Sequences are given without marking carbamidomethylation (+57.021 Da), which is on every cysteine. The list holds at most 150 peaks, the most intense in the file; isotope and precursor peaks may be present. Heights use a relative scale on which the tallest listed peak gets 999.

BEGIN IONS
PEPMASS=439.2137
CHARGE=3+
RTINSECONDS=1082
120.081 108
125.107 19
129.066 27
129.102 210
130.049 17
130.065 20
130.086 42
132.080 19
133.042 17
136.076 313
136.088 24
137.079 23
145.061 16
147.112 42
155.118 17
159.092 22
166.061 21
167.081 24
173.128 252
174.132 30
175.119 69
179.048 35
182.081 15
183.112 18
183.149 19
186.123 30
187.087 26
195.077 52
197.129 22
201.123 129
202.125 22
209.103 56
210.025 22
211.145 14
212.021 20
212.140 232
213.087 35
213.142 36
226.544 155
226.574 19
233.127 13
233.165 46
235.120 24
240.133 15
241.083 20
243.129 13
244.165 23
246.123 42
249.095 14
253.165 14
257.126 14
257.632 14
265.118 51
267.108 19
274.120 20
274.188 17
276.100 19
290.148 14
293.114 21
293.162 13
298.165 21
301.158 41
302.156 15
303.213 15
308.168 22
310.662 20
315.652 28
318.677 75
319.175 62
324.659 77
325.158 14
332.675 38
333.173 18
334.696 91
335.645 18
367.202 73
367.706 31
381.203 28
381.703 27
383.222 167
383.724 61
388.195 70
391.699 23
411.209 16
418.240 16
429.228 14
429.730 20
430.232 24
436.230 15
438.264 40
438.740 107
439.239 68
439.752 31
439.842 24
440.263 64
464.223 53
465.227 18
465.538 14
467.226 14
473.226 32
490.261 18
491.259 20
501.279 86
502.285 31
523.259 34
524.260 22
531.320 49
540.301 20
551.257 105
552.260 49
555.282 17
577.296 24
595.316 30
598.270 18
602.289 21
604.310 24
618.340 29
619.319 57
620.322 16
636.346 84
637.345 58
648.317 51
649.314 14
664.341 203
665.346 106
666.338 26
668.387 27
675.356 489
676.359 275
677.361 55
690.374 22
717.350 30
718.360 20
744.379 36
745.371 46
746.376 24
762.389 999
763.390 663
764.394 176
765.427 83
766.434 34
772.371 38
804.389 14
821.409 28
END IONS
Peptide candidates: {"EEYEPHIDRK": 0.90}
Mods: none
Chemical formula: C57H86N16O20
Monoisotopic mass: 1314.6204 Da
Share of listed intensity explained: 14%
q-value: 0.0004
Protein match: GTPase (CBS1_02390, A0ABX5QQP5)
Species: Fervidobacterium changbaicum
Stretches of unproven order: E1-E4
Matched peaks: y(1)-H2O (129.10), y(1)-NH3 (130.09), Y immonium (136.08), Y immonium iso1 (137.08), y(1) (147.11), b(2)-H2O (241.08), y(2) (303.21), y(5)++ (334.70), y(6)++ (383.22), y(6)++ iso1 (383.72), y(3) (418.24), y(4) (531.32), y(5) (668.39), y(6) (765.43), y(6) iso1 (766.43)

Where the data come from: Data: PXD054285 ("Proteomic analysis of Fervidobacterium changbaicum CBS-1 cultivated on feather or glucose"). Sample origin: Fervidobacterium changbaicum. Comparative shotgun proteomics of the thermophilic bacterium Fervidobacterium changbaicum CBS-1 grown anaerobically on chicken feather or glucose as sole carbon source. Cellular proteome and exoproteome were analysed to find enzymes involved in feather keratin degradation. Recorded for this sample: strain: CBS-1; genome: CP026721. Digestion enzyme: trypsin. For these measurements the instrument was Orbitrap Exploris 480.